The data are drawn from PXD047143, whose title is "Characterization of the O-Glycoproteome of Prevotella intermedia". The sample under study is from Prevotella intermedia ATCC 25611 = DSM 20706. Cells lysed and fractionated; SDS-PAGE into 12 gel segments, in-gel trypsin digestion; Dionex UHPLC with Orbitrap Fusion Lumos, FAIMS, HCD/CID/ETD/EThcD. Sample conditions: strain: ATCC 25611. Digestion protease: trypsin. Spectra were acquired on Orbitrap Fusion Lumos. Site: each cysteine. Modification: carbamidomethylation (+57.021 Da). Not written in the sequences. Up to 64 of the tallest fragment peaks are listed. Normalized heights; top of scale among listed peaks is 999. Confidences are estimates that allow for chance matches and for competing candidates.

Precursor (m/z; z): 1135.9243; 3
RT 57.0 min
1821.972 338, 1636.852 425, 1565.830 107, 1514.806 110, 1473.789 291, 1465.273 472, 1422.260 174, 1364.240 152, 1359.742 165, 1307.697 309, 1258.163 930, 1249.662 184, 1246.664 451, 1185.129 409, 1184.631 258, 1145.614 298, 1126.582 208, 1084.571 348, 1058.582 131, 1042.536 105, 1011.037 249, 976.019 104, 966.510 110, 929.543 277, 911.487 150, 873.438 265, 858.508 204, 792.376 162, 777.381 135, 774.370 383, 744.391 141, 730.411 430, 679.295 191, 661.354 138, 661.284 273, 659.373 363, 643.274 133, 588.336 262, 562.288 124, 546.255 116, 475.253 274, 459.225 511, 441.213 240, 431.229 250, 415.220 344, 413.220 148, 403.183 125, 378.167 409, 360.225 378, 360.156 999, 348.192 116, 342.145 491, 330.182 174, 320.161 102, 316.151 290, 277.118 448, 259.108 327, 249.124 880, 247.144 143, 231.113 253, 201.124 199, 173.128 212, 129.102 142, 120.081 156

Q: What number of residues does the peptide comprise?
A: The peptide is 31 residues long.

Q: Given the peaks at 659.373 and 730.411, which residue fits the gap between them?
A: A difference of 71.038 is observed; it matches alanine (A), residue mass 71.037.

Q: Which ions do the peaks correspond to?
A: 120.081 Imm-F, 129.102 y1-H2O, 173.128 int. TV-CO, 201.124 int. TV, 247.144 int. VF, 249.124 a2, 259.108 b2-H2O, 277.118 b2, 316.151 int. SDL, 320.161 int. TFA, 330.182 int. FTV-H2O, 348.192 int. FTV, 360.156 b3-H2O, 360.225 y3, 378.167 b3, 403.183 int. TVSD, 415.220 int. VSDL, 459.225 b4-H2O, 475.253 y4, 546.255 b5-H2O, 588.336 y5, 659.373 y6, 661.284 b6-H2O, 679.295 b6, 730.411 y7, 774.370 b7-H2O, 792.376 b7, 858.508 y8, 873.438 b8-H2O, 911.487 y17^2, 929.543 y9, 966.510 y18-H2O^2, 1011.037 y19^2, 1058.582 y10, 1084.571 y20^2, 1126.582 y21-NH3^2, 1145.614 y11, 1184.631 y22^2, 1185.129 y22^2 iso1, 1246.664 y12, 1249.662 y23-NH3^2, 1258.163 y23^2, 1307.697 y24^2, 1359.742 y13, 1364.240 y25^2, 1465.273 y27^2, 1473.789 y14, 1514.806 y28^2, 1636.852 y15, 1821.972 y17

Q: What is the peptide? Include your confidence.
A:
1. EFTVSDLVFVTFAQGKYNLTSEAKAALDNVK (99%)

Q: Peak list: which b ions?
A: b2, b3, b6 and b7.